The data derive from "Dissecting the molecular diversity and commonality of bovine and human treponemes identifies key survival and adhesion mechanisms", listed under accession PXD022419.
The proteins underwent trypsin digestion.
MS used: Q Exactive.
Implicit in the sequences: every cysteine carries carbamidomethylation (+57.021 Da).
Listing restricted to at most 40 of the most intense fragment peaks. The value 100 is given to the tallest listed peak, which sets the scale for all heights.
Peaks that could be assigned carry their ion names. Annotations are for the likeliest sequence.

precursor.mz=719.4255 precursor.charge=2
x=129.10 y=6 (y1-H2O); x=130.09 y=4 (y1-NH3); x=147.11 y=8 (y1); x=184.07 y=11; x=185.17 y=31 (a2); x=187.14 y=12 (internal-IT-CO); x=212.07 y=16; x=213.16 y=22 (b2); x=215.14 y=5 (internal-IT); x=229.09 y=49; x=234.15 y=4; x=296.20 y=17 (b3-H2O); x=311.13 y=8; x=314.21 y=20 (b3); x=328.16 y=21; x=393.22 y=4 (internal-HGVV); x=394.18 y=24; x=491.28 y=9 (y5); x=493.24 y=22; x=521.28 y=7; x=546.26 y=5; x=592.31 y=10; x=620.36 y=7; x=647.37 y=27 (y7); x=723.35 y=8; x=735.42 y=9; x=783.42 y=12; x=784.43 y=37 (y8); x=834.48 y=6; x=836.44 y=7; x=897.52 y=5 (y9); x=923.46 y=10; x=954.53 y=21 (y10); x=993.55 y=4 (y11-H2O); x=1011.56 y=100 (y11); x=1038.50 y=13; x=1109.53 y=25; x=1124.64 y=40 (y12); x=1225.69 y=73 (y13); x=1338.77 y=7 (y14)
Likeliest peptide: VITIGGIHGVVSSAK [near certain]
Modifications: none; Chemical formula: C64H112N18O19; Calculated mass: 1436.8351 Da; Explained intensity: 62%; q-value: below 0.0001